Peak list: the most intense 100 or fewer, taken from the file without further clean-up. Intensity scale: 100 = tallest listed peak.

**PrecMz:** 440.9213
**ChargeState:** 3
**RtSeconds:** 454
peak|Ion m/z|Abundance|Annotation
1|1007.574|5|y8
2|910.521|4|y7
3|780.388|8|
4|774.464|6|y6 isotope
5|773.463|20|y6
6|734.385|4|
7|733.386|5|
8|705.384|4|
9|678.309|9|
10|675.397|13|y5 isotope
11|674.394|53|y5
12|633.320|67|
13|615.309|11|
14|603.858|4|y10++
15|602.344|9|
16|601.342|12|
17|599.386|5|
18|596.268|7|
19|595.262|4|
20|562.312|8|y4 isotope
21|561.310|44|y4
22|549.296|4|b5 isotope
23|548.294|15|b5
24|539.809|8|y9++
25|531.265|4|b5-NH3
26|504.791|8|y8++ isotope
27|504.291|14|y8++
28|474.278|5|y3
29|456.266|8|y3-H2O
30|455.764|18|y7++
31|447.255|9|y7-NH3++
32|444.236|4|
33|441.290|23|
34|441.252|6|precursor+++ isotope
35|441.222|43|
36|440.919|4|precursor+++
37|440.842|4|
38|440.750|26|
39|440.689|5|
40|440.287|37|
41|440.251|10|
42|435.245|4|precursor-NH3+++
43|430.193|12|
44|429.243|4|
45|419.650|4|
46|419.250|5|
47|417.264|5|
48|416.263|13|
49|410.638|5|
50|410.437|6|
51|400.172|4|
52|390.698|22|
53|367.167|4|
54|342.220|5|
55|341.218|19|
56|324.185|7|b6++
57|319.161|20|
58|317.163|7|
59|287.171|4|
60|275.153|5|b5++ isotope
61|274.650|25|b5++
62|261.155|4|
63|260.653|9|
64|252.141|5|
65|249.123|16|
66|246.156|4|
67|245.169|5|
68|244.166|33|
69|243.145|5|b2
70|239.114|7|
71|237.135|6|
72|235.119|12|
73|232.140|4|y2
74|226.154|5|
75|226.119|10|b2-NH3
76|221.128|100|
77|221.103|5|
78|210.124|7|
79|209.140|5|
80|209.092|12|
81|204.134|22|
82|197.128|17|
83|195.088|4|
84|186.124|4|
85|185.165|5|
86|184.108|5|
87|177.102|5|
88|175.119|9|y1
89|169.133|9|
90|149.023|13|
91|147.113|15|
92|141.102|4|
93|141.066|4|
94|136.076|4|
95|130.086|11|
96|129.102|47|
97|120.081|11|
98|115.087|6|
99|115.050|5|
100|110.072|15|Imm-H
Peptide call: NKAPHVISK(gg)GR (0.99)
Chemical formula: C56H97N21O16
Theoretical neutral mass: 1319.7422 Da
Precursor error: -0.1 ppm
Source protein: 60s ribosomal protein l18 (A0A0F7SM17)
Location: 218-228
Measured neutral mass: 1319.742 Da

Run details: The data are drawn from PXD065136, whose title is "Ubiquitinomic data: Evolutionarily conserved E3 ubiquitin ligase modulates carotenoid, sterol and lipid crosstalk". In terms of species, the sample is from Phaffia rhodozyma. Recorded for this sample: strain: CBS 6938; material: cells; time: 12 h culture; extract: K-ε-GG ubiquitin remnant peptide enrichment. The enzyme used for digestion was trypsin. Fragment spectra were generated by HCD and measured on Q Exactive HF-X.